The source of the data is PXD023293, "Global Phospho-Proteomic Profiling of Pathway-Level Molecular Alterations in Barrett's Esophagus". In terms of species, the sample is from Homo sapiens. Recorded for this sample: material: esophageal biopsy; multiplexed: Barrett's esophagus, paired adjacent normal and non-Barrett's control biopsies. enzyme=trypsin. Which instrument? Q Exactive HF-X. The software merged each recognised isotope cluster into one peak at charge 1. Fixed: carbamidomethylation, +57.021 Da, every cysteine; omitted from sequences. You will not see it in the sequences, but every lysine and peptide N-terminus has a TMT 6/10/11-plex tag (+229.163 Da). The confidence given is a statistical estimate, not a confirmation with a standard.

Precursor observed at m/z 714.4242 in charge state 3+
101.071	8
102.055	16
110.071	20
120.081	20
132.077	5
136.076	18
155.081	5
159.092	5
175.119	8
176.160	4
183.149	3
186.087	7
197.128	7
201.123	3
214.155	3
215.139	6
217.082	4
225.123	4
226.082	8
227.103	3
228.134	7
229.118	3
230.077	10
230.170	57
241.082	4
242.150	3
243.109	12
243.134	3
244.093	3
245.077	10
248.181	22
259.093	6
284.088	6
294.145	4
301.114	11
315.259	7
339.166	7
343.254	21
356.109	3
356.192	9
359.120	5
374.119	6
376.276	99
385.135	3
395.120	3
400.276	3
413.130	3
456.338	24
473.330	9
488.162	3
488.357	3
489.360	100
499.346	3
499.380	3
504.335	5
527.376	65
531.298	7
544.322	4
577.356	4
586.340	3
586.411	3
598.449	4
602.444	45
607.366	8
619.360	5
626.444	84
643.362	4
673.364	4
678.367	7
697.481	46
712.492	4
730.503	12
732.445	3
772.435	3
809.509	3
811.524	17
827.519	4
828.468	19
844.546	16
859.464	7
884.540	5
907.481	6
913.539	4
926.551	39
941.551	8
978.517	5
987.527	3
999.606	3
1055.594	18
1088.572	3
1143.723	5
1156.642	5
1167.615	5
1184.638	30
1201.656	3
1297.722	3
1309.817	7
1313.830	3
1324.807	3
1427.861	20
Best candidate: LLAVANDEELNQLLK
Estimated probability: 99%
Modifications: only the fixed ones; Calculated monoisotopic mass: 2140.2509 Da; Mass error: -0.1 ppm; Intensity explained: 71%; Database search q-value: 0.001; Neutral mass: 2140.251 Da; Cleavage: one end was not made by the enzyme
Ions assigned:
mz,ion
101.071,immonium Q
102.055,immonium E
186.087,internal AN
214.155,internal QL-CO
215.139,internal EL-CO
217.082,internal DE-CO
225.123,internal EL-H2O
228.134,internal LN
230.077,internal ND
230.170,intact tag
241.082,internal EE-H2O
242.150,internal QL
243.109,internal NQ
243.134,internal EL
245.077,internal DE
259.093,internal EE
301.114,internal AND
315.259,a1
343.254,b1
356.109,internal DEE-H2O
356.192,internal LNQ
359.120,internal NDE
374.119,internal DEE
376.276,y1
456.338,b2
488.162,internal NDEE
489.360,y2
499.380,a3
527.376,b3
598.449,a4
602.444,y3
626.444,b4
697.481,b5
712.492,y4-H2O
730.503,y4
811.524,b6
827.519,y5-NH3
844.546,y5
926.551,b7
1055.594,b8
1156.642,a9
1167.615,b9-NH3
1184.638,b9
1297.722,b10